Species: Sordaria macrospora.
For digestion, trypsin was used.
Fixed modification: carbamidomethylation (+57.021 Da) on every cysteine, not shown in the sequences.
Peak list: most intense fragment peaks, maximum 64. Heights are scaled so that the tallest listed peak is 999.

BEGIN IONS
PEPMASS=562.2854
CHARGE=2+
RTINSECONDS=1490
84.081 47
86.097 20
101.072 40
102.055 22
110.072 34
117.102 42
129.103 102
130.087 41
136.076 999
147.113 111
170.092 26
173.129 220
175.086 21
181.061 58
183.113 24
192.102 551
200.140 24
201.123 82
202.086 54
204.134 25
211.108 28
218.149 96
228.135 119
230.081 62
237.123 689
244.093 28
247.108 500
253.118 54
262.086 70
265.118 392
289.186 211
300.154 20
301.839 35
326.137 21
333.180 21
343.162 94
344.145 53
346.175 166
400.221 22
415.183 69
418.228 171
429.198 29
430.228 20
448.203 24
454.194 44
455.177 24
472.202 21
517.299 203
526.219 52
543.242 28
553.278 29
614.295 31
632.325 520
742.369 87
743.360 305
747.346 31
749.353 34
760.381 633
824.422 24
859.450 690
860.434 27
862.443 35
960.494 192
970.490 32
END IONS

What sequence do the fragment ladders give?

Converting the precursor at m/z 562.2854 (2+) to neutral mass gives 1122.556 Da.

y series read C-terminus first; origin at water plus a proton (19.018):
y1 147.113: +128.095 = K
y2 218.149: +71.036 = A
y3 289.186: +71.037 = A
y4 418.228: +129.042 = E
y5 517.299: +99.071 = V
y6 632.325: +115.026 = D
y7 760.381: +128.056 = Q
y8 859.450: +99.069 = V
y9 960.494: +101.044 = T
From the final y ion to the whole peptide (MH+): 163.07 = Y

matched_peptide = YTVQDVEAAK; calculated_mass = 1122.556 Da.

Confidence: 0.99
Labelled peaks: 147.113 y1, 218.149 y2, 289.186 y3, 418.228 y4, 517.299 y5, 632.325 y6, 760.381 y7, 859.450 y8, 430.228 y8^2, 960.494 y9, 265.118 b2, 129.103 y1-H2O, 130.087 y1-NH3, 200.140 y2-H2O, 201.123 y2-NH3, 400.221 y4-H2O, 742.369 y7-H2O, 743.360 y7-NH3, 247.108 b2-H2O, 346.175 b3-H2O, 237.123 a2, 553.278 precursor-H2O^2, 228.135 int VQ, 244.093 int QD, 300.154 int VEA, 326.137 int DVE-H2O, 343.162 int VQD, 344.145 int DVE, 415.183 int DVEA, 472.202 int QDVE, 84.081 Imm-K-NH3, 101.072 Imm-Q, 102.055 Imm-E, 136.076 Imm-Y